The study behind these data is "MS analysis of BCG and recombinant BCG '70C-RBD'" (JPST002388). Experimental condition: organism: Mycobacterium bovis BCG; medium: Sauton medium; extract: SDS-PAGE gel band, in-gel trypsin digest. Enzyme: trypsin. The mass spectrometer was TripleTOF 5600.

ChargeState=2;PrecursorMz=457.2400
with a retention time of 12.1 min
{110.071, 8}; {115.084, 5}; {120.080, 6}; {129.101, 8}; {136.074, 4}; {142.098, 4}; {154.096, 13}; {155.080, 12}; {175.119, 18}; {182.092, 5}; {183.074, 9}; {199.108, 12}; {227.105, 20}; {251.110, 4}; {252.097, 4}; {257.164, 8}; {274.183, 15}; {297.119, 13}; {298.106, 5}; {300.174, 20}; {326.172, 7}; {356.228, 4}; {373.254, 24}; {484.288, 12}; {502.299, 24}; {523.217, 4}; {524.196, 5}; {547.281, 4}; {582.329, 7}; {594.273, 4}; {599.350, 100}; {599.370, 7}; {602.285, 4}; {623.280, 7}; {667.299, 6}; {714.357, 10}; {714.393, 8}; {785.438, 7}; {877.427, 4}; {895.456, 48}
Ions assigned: 175.119 y1 +R, 274.183 y2 +V, 373.254 y3 +V, 502.299 y4 +E, 599.350 y5 +P, 300.174 y5++, 714.393 y6 +D, 785.438 y7 +A, 257.164 y2-NH3, 356.228 y3-NH3, 484.288 y4-H2O, 582.329 y5-NH3, 182.092 b2-H2O, 183.074 b2-NH3, 297.119 b3-H2O, 298.106 b3-NH3, 523.217 b5-H2O, 524.196 b5-NH3, 623.280 b6-NH3, 199.108 int PE-CO, 227.105 int PE, 326.172 int PEV
First choice: QADPEVVR [almost certain]
PTMs: none; Chemical formula: C38H64N12O14; Calculated mass: 912.4665 Da; Share of listed intensity explained: 68%